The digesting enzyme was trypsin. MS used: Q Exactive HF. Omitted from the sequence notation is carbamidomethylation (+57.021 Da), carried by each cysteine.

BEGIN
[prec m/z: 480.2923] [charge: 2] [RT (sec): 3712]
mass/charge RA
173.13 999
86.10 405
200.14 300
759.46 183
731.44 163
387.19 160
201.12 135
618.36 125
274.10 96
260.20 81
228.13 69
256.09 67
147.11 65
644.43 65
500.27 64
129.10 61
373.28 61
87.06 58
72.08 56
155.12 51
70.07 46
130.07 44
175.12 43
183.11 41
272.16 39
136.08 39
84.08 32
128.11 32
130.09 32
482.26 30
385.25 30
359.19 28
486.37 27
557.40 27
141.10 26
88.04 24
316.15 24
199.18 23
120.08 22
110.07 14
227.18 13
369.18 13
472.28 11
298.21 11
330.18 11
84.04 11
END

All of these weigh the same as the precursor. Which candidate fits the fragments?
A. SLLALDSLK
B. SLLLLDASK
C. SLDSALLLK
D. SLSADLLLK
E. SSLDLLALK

Choose C, SLDSALLLK. Tally of matched b and y ions: 5 for A, 3 for B, 9 for C, 7 for D and 3 for E.

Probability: 99%
Matched peaks:
| m/z | ion |
|---|---|
| 147.11 | y1 +K |
| 260.20 | y2 +L |
| 373.28 | y3 +L |
| 486.37 | y4 +L |
| 557.40 | y5 +A |
| 644.43 | y6 +S |
| 759.46 | y7 +D |
| 201.12 | b2 +SL |
| 316.15 | b3 +D |
| 129.10 | y1-H2O |
| 130.09 | y1-NH3 |
| 183.11 | b2-H2O |
| 173.13 | a2 |
| 199.18 | internal LL-CO |
| 227.18 | internal LL |
| 256.09 | internal DSA-H2O |
| 272.16 | internal SAL |
| 274.10 | internal DSA |
| 298.21 | internal ALL |
| 385.25 | internal SALL |
| 387.19 | internal LDSA |
| 84.08 | immonium K-NH3 |
| 86.10 | immonium L/I |
| 88.04 | immonium D |